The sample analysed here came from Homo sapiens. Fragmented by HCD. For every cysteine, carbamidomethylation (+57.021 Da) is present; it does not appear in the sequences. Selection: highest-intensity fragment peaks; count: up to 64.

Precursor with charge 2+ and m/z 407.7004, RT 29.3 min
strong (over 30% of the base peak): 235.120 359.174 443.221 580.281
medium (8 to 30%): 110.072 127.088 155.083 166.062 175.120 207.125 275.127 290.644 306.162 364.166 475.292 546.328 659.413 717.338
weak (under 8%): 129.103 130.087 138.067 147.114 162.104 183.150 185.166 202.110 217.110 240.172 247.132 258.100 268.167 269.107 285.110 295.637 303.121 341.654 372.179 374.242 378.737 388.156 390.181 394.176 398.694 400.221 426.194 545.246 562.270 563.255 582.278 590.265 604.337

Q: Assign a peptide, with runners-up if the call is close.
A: PHHHMR
Chance of being right: 0.98

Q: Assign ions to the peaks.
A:
ion	m/z
y1	175.12
y2	306.16
y3	443.22
y4	580.28
y4^2+	290.64
y5	717.34
y5^2+	359.17
b2	235.12
b3	372.18
y3-NH3	426.19
y4-H2O	562.27
y4-NH3	563.26
b2-H2O	217.11
a2	207.13
prec-H2O^2+	398.69
int HH-CO	247.13
int HM	269.11
int HH	275.13
H immonium	110.07

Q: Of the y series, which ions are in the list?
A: y1, y2, y3, y4 and y5.

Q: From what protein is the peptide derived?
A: Transducin-like enhancer protein 4 (TLE4, Q04727), residues 426 to 431.

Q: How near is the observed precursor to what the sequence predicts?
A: Theoretical m/z 407.6981; mass error +5.6 ppm.

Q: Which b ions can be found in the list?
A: b2 and b3.